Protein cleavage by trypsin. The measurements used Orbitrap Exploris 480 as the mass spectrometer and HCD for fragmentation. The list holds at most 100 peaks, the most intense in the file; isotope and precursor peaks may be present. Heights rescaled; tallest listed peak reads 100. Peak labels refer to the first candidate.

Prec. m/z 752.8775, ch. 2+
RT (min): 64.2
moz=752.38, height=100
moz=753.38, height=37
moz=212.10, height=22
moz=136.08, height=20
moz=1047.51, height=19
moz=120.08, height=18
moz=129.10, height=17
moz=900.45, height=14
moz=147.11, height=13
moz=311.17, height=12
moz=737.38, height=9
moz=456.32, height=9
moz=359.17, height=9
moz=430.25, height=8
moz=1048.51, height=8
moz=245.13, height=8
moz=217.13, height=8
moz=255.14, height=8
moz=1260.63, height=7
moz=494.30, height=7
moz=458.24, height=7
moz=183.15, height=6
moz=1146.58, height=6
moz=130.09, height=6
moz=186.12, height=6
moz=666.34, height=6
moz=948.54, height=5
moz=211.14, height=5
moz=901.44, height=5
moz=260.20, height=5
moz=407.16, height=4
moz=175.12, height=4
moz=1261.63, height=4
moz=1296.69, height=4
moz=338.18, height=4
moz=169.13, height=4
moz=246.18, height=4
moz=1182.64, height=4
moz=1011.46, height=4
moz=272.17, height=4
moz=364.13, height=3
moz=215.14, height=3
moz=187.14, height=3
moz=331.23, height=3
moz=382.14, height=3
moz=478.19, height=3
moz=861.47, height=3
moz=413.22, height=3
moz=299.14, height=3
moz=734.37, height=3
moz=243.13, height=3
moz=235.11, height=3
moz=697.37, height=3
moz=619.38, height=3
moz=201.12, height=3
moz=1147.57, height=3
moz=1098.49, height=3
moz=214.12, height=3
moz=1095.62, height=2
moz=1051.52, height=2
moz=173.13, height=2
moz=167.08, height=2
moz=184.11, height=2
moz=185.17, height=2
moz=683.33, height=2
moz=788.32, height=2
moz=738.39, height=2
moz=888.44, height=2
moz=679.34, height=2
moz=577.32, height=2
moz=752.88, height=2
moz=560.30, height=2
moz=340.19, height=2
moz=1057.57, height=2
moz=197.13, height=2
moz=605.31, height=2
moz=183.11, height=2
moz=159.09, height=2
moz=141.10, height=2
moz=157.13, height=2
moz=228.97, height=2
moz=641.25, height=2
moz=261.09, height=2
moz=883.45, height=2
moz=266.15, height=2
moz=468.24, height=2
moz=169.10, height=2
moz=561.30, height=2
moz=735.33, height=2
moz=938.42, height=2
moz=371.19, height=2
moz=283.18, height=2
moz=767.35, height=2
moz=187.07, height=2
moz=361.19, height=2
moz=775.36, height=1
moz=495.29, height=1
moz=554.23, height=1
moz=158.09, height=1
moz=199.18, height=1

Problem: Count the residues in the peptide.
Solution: The peptide has 13 residues.

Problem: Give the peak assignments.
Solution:
y1+ +K: 147.11
y2+ +I: 260.20
y3+ +A: 331.23
y4+ +Y: 494.30
y6+ +GD: 666.34
y7+ +A: 737.38
y8+ +Y: 900.45
y9+ +F: 1047.51
y10+ +V: 1146.58
y11+ +N: 1260.63
y12++ +P: 679.34
b2+ +FP: 245.13
b3+ +N: 359.17
b4+ +V: 458.24
b5+ +F: 605.31
b9+: 1011.46
y1-H2O+: 129.10
y1-NH3+: 130.09
a2+: 217.13
a4+: 430.25
a5+: 577.32
precursor++: 752.88
internal PN-CO: 184.11
internal NV-CO: 186.12
internal PN: 212.10
internal NV: 214.12
internal YA: 235.11
internal PNV: 311.17
internal NVF: 361.19
internal YAGD: 407.16
imm F: 120.08
imm Y: 136.08
y7+ 13C: 738.39
y8+ 13C: 901.44
y9+ 13C: 1048.51
y11+ 13C: 1261.63

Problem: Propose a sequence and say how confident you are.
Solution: FPNVFYAGDYAIK (confidence 99%)

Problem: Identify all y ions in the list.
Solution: y1, y2, y3, y4, y6, y7, y8, y9, y10, y11 and y12.

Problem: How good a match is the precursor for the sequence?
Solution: With a calculated m/z of 752.8772, the error comes to +0.4 ppm.